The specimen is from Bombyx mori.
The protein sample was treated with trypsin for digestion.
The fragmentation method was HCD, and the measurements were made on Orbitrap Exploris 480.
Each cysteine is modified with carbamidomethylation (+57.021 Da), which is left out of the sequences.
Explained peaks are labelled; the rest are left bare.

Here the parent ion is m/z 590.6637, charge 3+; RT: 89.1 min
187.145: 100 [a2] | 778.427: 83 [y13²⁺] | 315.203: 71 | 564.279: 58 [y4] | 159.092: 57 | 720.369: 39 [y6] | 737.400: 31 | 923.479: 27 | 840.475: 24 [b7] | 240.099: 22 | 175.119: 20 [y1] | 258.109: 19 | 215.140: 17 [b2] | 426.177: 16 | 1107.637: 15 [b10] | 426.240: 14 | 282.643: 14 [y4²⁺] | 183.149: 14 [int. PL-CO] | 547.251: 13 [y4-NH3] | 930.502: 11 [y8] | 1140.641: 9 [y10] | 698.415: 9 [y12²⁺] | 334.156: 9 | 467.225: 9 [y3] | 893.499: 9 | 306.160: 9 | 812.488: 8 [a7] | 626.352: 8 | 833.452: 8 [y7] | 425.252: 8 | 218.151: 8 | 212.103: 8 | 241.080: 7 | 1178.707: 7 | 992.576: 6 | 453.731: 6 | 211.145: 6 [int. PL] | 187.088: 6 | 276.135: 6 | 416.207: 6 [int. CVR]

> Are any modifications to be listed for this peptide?
The answer is no.

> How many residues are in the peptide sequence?
The peptide is 15 residues long.

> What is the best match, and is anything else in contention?
TICVRPLPIGVPYER
Probability: 99%

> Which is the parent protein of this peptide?
Trehalose-6-phosphate synthase (A0A8R2AHW0), residues 271 to 285 (other genes whose proteins hold it: 1).

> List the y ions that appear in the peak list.
y1, y3, y4, y6, y7, y8, y10, y12 and y13.